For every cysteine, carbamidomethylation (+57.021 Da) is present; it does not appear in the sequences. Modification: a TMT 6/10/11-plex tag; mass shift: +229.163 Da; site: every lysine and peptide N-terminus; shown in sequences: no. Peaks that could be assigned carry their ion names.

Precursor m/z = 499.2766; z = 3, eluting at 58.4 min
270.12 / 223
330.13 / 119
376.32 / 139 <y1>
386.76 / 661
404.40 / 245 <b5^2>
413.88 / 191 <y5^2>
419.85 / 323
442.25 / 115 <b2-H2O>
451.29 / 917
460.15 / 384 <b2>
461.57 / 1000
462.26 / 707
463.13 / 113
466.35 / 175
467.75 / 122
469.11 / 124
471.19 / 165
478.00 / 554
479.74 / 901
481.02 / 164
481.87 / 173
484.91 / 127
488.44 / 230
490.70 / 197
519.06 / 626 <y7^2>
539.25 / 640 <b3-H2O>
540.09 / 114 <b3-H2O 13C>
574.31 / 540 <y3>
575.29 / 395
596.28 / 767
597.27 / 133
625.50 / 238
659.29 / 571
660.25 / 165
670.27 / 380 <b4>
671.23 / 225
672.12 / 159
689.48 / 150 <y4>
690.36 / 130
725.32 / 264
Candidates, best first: {"DDPLHDPTK": "near certain"}
Mods: only the fixed ones | Calculated monoisotopic mass: 1494.8084 Da | Precursor mass error: -0.3 ppm | Explained intensity: 26% | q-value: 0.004 | Observed mass: 1494.808 Da

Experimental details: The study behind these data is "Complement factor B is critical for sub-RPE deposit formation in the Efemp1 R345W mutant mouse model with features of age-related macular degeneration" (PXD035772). The sample was prepared from Mus musculus. Digestion enzyme: trypsin. Instrument used: Orbitrap Fusion Lumos. Fragmentation used: CID. Fragment tolerance: 0.5 m/z.